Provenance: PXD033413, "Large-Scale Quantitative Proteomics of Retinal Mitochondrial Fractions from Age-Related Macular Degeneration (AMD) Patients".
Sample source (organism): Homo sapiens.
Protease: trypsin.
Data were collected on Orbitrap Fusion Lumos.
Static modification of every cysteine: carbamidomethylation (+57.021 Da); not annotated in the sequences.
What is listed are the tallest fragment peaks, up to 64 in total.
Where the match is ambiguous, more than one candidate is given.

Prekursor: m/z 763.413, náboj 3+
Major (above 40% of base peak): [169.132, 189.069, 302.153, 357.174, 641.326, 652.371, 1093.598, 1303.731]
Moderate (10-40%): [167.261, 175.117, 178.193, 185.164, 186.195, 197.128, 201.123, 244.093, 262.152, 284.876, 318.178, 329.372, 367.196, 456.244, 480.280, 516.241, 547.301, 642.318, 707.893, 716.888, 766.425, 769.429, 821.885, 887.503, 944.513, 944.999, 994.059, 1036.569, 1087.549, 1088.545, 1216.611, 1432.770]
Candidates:
1. MGLVDQLVEPLGPGLKPPEE[Methyl]R [75%]
2. MGLVDQLVEPLGPGLKPPE[Methyl]ER [10%]
Too few site-determining ions to place the modification firmly.
Organism: Homo sapiens | Neutral mass: 2287.217 Da
Marked peaks (first sequence):
y5	641.326
y12++	652.371
y12	1303.731
b3	302.153
b2	189.069
y10	1093.598
internal DQL	357.174
y9	1036.569
y13++	716.888
y14++	766.425
internal DQ	244.093
y13-H2O++	707.893
y17++	944.513
y13	1432.770
y6	769.429
y10++	547.301
y2	318.178
y18++	994.059
internal LVDQ	456.244
b5	516.241
y1	175.117